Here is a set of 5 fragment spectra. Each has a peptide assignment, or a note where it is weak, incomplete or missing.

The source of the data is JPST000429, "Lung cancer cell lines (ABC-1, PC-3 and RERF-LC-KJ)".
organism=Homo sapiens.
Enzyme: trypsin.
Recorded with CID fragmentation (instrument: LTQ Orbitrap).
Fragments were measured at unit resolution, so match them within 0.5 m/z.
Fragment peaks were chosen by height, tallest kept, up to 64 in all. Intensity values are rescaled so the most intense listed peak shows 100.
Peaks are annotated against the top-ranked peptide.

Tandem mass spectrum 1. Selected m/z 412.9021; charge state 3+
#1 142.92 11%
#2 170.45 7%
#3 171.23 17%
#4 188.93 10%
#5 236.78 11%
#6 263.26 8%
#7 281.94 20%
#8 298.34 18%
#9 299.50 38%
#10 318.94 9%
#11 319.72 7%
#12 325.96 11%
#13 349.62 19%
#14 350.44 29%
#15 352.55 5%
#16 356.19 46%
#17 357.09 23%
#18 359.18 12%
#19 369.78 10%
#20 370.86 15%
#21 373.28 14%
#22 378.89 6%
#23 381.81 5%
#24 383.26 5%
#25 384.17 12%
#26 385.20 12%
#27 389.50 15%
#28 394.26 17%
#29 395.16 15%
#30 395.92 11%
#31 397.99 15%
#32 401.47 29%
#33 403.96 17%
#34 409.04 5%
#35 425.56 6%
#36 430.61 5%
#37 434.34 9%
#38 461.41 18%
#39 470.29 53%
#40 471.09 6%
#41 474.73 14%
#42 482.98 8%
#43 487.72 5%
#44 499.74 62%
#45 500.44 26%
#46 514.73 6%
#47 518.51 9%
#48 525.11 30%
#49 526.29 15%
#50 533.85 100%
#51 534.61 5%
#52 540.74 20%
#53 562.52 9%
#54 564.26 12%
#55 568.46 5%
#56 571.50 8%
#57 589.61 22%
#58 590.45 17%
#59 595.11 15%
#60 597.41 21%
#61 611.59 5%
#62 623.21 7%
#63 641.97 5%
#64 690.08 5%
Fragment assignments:
299.50  b6^2
356.19  b7^2
384.17  y7^2
597.41  b6
Top candidate: GQPDAKIPPNAK via the M+1 peak
Confidence: possible
Competing matches: none close

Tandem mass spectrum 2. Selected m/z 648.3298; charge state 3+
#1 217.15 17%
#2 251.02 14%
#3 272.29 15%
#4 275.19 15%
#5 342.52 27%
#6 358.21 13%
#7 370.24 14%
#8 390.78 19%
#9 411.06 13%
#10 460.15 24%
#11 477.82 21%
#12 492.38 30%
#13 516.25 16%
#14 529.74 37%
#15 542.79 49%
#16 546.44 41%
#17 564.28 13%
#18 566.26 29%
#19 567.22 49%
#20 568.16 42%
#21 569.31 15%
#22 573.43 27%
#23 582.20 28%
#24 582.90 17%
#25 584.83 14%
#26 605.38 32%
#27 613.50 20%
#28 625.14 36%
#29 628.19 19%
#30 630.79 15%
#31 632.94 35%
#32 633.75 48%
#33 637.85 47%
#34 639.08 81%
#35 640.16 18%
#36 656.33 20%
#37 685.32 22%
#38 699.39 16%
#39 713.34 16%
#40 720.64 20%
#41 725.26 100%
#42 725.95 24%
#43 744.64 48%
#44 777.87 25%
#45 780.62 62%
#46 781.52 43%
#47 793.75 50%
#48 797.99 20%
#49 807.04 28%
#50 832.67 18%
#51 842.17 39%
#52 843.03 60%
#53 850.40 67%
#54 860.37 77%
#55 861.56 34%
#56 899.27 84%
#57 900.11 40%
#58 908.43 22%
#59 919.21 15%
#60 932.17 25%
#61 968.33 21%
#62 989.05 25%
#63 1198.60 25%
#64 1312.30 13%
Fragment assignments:
217.15  a2
342.52  y6^2
358.21  b3
390.78  y7^2
477.82  y8^2
529.74  y13^3
546.44  y5
567.22  y14^3
573.43  b9-18^2
582.20  b9^2
630.79  b10^2
656.33  y11^2
699.39  b11^2
725.26  y12^2
780.62  y7
793.75  y13^2
797.99  b13-18^2
807.04  b13^2
850.40  y14^2
860.37  b7
861.56  b7 iso1
899.27  b15^2
1198.60  y10
Top candidate: MIIHHLDEC[+71.0371]PHSQALK
Confidence: probable
Competing matches: none close
Protein match: Anterior gradient protein 2 homolog (AGR2, O95994)
Organism: Homo sapiens

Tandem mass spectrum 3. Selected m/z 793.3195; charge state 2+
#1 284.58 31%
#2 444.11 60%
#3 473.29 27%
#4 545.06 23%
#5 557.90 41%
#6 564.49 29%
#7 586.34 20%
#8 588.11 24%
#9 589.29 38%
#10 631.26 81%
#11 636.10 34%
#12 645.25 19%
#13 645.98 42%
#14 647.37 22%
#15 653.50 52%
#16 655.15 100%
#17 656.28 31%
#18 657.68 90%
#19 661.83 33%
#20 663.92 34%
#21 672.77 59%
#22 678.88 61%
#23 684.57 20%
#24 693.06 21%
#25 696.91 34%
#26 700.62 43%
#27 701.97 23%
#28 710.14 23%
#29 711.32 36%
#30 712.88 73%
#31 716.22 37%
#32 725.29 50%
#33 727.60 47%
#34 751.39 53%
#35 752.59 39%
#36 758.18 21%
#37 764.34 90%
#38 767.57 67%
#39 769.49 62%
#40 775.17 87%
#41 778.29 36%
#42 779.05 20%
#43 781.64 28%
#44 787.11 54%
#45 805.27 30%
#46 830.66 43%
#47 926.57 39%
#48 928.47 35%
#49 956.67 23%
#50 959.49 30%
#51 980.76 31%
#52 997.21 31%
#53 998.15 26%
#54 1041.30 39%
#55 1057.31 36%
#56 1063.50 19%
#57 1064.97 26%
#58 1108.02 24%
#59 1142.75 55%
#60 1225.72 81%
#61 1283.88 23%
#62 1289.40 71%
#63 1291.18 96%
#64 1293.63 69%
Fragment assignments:
444.11  y3 or b4
545.06  y4
645.25  b11^2
710.14  b6
805.27  y6
1041.30  b9
1289.40  b11
Top candidate: PSQMEHAMETM[+15.9949]MF
Confidence: possible
Competing matches: PSQMEHAM[+15.9949]ETMMF - unlikely
Same sequence; the site is what is uncertain.
Protein match: Protein S100-A10 (S100A10, P60903)
Organism: Homo sapiens

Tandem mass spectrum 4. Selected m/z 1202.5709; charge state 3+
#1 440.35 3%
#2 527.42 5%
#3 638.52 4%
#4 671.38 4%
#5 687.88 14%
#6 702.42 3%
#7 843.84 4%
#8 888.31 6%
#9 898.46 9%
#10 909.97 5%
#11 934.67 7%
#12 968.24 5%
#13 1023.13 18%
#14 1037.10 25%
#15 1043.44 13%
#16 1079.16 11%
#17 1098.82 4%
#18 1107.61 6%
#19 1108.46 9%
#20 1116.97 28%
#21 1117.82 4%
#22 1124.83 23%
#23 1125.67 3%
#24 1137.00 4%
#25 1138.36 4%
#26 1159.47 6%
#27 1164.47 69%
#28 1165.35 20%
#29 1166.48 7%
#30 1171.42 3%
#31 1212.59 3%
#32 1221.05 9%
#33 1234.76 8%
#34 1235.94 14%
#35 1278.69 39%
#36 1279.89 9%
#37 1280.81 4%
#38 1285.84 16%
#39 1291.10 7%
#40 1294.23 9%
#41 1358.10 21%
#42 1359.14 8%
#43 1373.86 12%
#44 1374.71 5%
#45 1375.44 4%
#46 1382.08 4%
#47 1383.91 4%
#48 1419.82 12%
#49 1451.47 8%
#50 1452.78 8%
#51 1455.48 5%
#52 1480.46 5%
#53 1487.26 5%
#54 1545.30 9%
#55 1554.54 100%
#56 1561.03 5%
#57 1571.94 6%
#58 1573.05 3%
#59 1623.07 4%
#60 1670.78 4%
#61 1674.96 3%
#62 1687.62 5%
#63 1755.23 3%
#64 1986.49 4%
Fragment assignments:
687.88  y13^2
909.97  y17^2
1023.13  y19^2
1108.46  a10
1116.97  b21^2
1164.47  y11
1212.59  b23-18^2
1235.94  y24^2
1278.69  b12
1279.89  b12 iso1
1285.84  b24^2
1375.44  b13
1545.30  b29^2
Top candidate: HQQEQEAEGVAAPADPEMVTLPLQPSSTM[+15.9949]GQ[+0.9840]VGR
Confidence: possible
Competing matches: HQQEQEAEGVAAPADPEMVTLPLQ[+0.9840]PSSTM[+15.9949]GQVGR - unlikely
Same sequence; the site is what is uncertain.

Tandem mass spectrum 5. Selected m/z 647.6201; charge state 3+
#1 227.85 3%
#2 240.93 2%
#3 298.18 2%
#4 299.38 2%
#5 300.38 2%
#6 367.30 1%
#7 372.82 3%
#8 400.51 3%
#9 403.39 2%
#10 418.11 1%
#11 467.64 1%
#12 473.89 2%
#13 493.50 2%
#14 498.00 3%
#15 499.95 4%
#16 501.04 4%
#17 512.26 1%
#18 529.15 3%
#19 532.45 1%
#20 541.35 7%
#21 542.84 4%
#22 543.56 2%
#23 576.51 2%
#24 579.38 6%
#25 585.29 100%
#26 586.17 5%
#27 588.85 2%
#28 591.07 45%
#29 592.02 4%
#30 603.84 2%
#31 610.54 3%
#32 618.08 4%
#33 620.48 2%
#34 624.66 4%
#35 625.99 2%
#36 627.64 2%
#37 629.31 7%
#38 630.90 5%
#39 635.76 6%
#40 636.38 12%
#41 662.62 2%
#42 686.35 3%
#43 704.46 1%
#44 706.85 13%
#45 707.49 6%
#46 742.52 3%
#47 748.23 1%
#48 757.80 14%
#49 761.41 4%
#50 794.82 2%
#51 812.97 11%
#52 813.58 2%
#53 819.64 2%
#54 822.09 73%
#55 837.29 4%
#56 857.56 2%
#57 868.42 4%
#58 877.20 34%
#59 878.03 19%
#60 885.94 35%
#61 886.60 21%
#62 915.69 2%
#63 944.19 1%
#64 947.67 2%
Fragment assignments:
498.00  y8^2
541.35  y9^2
591.07  y15^3
706.85  y12^2 or b13^2
757.80  y13^2
812.97  y14-18^2
822.09  y14^2
885.94  y15^2
Top candidate: AVQETDDTSHQEAAC[+71.0371]HK
Confidence: probable
Competing matches: none close
Protein match: Alpha-1-antiproteinase (SERPINA1, P34955)
Organism: Bos taurus